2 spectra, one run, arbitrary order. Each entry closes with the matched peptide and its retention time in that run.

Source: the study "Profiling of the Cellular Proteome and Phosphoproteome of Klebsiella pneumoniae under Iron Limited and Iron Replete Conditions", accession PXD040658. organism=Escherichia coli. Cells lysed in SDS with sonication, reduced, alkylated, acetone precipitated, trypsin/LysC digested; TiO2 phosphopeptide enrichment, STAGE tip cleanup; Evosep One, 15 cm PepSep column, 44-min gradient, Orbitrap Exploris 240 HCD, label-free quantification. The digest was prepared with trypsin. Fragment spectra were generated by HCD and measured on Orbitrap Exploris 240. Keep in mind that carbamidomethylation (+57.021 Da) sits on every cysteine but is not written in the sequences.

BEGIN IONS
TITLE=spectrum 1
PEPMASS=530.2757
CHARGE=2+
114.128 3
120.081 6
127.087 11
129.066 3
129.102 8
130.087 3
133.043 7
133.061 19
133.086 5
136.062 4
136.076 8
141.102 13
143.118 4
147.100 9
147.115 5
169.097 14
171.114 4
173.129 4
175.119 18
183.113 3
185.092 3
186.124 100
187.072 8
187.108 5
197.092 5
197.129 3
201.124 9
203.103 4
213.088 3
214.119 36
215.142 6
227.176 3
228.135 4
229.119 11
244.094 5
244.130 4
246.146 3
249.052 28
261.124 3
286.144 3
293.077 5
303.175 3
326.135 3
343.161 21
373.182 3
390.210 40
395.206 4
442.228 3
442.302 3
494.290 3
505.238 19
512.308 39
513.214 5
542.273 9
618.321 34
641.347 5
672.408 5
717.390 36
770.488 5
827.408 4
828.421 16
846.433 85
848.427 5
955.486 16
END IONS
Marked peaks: 129.066 internal GA | 175.119 y1 | 186.124 a2 | 197.092 b2-NH3 | 201.124 internal VE-CO | 214.119 b2 | 229.119 internal VE | 303.175 y3 | 326.135 b3-NH3 | 343.161 b3 | 373.182 y4-NH3 | 390.210 y4 | 442.228 b4 | 505.238 y5 | 618.321 y6 | 717.390 y7 | 828.421 y8-H2O | 846.433 y8
Top candidate: NVEVLDSGAR
Confidence in the match: 90%
Runners-up: none in contention
Eluted at 19.0 min

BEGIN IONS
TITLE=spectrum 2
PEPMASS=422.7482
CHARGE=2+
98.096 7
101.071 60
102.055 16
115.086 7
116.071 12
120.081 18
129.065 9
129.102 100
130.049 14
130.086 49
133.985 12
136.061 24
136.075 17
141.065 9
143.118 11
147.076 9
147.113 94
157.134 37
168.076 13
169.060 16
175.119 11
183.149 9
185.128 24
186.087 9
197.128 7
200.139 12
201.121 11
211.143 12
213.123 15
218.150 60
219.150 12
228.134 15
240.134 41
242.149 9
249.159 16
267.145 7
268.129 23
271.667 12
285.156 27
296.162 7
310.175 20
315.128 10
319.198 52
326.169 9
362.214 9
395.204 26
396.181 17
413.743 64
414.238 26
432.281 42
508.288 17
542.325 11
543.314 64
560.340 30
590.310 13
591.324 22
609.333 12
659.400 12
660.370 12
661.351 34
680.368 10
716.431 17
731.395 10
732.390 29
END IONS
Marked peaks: 101.071 a1 | 129.102 y1-H2O | 130.086 y1-NH3 | 147.113 y1 | 168.076 b2-H2O | 169.060 b2-NH3 | 186.087 b2 | 200.139 y2-H2O | 201.121 y2-NH3 | 218.150 y2 | 228.134 internal VQ | 242.149 internal QL | 267.145 b3-H2O | 268.129 b3-NH3 | 271.667 y5-H2O 2+ | 285.156 b3 | 319.198 y3 | 395.204 b4-H2O | 413.743 precursor-H2O 2+ | 414.238 precursor-NH3 2+ | 432.281 y4 | 508.288 b5-H2O | 542.325 y5-H2O | 543.314 y5-NH3 | 560.340 y5 | 609.333 b6-H2O | 659.400 y6 | 680.368 b7-H2O | 716.431 y7
Top candidate: QGVQLTAK
Confidence in the match: 99%
Runners-up: none in contention
Eluted at 12.4 min